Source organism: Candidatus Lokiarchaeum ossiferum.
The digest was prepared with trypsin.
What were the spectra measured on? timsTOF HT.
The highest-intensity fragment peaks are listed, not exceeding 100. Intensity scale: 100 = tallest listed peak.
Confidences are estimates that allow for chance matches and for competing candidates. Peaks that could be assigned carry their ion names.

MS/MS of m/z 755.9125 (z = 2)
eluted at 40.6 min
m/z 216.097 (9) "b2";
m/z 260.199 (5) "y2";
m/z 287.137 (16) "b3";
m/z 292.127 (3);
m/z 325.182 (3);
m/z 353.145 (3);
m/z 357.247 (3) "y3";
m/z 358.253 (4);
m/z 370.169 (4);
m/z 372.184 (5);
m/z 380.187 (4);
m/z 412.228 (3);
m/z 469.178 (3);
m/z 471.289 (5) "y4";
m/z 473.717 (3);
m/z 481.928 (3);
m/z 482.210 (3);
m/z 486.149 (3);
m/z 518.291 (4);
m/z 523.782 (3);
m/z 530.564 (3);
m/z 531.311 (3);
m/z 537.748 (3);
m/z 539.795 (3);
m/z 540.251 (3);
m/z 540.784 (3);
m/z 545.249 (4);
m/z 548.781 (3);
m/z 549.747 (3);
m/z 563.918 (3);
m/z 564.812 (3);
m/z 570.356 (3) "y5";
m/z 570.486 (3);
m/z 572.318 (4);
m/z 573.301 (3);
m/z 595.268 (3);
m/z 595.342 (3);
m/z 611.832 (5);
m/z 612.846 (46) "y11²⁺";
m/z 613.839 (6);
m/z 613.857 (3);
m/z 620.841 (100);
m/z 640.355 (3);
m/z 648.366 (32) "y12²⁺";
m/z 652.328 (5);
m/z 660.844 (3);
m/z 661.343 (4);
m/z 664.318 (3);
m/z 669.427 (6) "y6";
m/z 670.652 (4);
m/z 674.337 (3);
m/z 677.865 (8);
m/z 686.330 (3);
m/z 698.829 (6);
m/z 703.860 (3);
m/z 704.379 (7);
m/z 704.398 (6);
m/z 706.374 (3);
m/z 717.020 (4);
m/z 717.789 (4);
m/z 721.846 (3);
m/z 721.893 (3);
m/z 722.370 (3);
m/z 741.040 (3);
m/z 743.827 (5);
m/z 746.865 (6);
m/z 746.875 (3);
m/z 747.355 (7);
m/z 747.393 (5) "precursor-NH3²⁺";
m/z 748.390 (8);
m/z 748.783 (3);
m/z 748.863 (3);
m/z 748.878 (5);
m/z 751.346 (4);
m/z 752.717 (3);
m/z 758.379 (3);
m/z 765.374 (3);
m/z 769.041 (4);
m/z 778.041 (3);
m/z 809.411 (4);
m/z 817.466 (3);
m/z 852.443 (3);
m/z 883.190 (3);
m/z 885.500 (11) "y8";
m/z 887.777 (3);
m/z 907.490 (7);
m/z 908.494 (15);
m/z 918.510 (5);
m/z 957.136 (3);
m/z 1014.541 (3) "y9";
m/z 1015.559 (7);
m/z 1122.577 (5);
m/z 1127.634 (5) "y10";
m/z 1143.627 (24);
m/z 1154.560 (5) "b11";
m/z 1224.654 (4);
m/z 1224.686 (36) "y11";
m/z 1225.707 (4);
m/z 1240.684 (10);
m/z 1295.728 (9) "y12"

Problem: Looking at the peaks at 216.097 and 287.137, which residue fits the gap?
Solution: The distance between the peaks is 71.040, which fits the residue mass of alanine (A), 71.037.

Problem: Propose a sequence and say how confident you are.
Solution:
* SQAPLEESVVNPIK | near certain